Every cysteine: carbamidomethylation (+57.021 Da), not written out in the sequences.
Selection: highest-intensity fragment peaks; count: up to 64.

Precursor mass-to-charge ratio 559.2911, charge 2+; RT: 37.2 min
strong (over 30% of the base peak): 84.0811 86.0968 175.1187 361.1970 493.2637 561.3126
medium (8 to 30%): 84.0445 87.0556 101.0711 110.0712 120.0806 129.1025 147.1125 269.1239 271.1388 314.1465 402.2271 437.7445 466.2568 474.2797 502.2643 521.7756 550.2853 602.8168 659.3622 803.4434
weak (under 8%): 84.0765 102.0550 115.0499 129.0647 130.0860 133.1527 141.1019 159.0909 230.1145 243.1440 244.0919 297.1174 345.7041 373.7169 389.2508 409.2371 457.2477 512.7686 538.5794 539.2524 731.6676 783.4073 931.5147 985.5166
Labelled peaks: 84.04 is imm. E-H2O; 86.10 is imm. L/I; 87.06 is int GG-CO; 101.07 is int GA-CO; 102.06 is a_1; 115.05 is int GG; 129.06 is int GA; 159.09 is imm. W; 175.12 is y_1; 244.09 is b_3; 297.12 is b_4-H2O; 361.20 is y_2; 402.23 is y_5++; 437.74 is y_6++; 457.25 is y_3-NH3; 466.26 is y_7++; 474.28 is y_3; 539.25 is b_5-H2O; 550.29 is precursor-H2O++; 561.31 is y_4; 803.44 is y_5; 931.51 is y_7
Plausible peptides:
#1 EGGAK[GG]SLWR: 0.99
Modifications: a diglycine remnant of ubiquitin on K5
Formula: C48H76N16O15
Calculated monoisotopic mass: 1116.5676 Da
Error: +0.0 ppm
Share of listed intensity explained: 52%
Source protein: Mitochondrial adenyl nucleotide antiporter SLC25A25 (Slc25a25, A2ASZ8)
Stretches of unproven order: E1-G2

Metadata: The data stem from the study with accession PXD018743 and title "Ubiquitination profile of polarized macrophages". The material is from Mus musculus. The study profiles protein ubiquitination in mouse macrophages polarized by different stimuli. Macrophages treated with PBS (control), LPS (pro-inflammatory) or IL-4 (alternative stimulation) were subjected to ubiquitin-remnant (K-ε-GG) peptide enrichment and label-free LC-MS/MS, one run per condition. Recorded for this sample: material: macrophages; treatment: interleukin-4; extract: K-ε-GG ubiquitin remnant peptide enrichment. Digest: trypsin. Instrument used: Q Exactive. Fragmentation used: HCD.